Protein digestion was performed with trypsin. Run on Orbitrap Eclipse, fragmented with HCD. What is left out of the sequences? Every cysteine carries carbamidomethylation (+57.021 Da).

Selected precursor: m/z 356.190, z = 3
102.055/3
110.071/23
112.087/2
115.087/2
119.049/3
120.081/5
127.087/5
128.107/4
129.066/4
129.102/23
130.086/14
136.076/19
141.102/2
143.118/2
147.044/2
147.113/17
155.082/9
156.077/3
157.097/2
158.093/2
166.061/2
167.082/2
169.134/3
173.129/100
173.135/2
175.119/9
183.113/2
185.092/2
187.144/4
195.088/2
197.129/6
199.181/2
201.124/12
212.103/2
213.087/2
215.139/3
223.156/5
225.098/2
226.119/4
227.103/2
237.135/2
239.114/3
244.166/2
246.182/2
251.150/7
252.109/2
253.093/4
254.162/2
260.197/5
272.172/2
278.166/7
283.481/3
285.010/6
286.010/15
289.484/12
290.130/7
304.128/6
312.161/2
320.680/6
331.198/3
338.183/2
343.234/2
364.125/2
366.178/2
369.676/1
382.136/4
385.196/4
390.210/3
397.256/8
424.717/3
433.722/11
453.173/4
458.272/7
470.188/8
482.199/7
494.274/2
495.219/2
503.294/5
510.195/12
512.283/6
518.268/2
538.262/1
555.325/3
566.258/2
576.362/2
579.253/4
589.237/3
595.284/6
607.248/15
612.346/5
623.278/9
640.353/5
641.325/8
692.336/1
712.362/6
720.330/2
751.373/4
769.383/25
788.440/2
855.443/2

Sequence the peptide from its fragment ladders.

At charge 3+, a precursor m/z of 356.190 gives a neutral mass of 1065.548 Da.

y ions: C-terminus first, starting mass water plus a proton (19.018):
y1 147.113: +128.095 = K
y2 260.197: +113.084 = L/I
y3 397.256: +137.059 = H
y4 512.283: +115.027 = D
y5 641.325: +129.042 = E
y6 712.362: +71.037 = A
y7 769.383: +57.021 = G
From the end of the y ladder to the whole peptide (MH+): 297.17 = a gap, not read here

Result: [297.17]GAEDHLK, incomplete where a mass is shown. L = Leu or Ile.

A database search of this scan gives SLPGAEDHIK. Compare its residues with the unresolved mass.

- SLP: calculated 297.169, observed 297.17
The peptide's calculated mass is 1065.545 Da.

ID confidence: 99%
Matched peaks:
173.13,a_2
769.38,y_7
110.07,imm. H
129.10,y_1-H2O
147.11,y_1
607.25,PGAEDH internal
130.09,y_1-NH3
289.48,y_8 3+
201.12,b_2
433.72,y_8 2+
155.08,PG internal
397.26,y_3
641.33,y_5
470.19,PGAED internal
251.15,HI internal
712.36,y_6
512.28,y_4
127.09,PG-CO internal
260.20,y_2
223.16,HI-CO internal
253.09,DH internal
226.12,PGA internal
129.07,GA internal
385.20,y_7 2+
382.14,EDH internal
453.17,AEDH internal
751.37,y_7-H2O
102.06,imm. E
424.72,y_8-H2O 2+
366.18,DHI internal
183.11,b_2-H2O
364.13,EDH-H2O internal
225.10,DH-CO internal
312.16,y_5-H2O 2+
495.22,EDHI internal
494.27,y_4-H2O